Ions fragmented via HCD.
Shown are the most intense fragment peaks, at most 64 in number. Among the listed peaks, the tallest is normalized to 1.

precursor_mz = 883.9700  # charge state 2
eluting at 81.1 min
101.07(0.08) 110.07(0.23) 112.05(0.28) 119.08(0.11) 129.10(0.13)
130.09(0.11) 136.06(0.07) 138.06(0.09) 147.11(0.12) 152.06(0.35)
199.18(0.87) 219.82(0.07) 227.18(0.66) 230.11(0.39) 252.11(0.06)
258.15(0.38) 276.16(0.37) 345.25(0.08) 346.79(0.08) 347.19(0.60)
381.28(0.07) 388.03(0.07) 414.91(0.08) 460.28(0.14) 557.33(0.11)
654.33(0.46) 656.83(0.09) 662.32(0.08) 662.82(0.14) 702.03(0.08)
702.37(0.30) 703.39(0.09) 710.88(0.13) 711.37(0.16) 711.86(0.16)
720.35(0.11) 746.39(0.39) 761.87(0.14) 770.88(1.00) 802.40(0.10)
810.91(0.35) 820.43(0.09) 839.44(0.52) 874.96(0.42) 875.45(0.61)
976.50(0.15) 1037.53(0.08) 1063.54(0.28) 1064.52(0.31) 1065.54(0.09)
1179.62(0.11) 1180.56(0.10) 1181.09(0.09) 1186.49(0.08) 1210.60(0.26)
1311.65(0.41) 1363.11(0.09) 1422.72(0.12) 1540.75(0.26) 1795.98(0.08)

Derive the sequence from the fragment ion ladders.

Neutral mass 1765.925 Da (precursor m/z 883.9700, 2+).

Series: y; read from: C-terminus; start: water plus a proton (19.018):
y1 147.11: +128.09 = K
y2 276.16: +129.05 = perhaps E
y3 347.19: +71.03 = A
y4 460.28: +113.09 = L/I
y6 702.37: +242.09 = a gap that fits N + Q (order open)
y7 839.44: +137.07 = H
y8 976.50: +137.06 = H
y9 1063.54: +87.04 = S
y10 1210.60: +147.06 = F
y11 1311.65: +101.05 = T
y13 1540.75: +229.10 = a gap that fits Q + T (order open)
Going from the last y ion to the whole peptide (MH+): 226.18 = perhaps L/I + L/I

b-ion ladder, read starting at the N-terminus, from a single proton (1.007):
b2 227.18: +226.17 = perhaps L/I + L/I
b 557.33: +330.15 = a stretch of undetermined residues
b 1065.54: +508.21 = a stretch of undetermined residues

These steps get as far as {226.17}{229.10}TFSHH{242.09}LA{129.05}K, leaving the gaps open. Leu and Ile weigh the same, so both are written L.

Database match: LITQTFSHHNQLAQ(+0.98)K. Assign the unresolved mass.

- LI: calculated 226.168, observed 226.17
- TQ: calculated 229.106, observed 229.10
- NQ: calculated 242.102, observed 242.09
- Q(+0.98): calculated 129.043, observed 129.05
Total: 1765.911 Da calculated, 1765.925 Da from the precursor.

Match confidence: probable
Fragment annotation: 101.07 Q immonium; 110.07 H immonium; 129.10 y1-H2O; 130.09 y1-NH3; 147.11 y1; 199.18 a2; 227.18 b2; 230.11 internal TQ; 252.11 internal HN; 258.15 y2-H2O; 276.16 y2; 347.19 y3; 460.28 y4; 557.33 b5; 654.33 b11^2; 702.37 y6; 710.88 b12^2; 711.86 y12-NH3^2; 720.35 y12^2; 746.39 b13^2; 761.87 y13-H2O^2; 770.88 y13^2; 802.40 b14-NH3^2; 810.91 b14^2; 839.44 y7; 874.96 prec-H2O^2; 875.45 prec-NH3^2; 976.50 y8; 1063.54 y9; 1065.54 b9; 1210.60 y10; 1311.65 y11; 1540.75 y13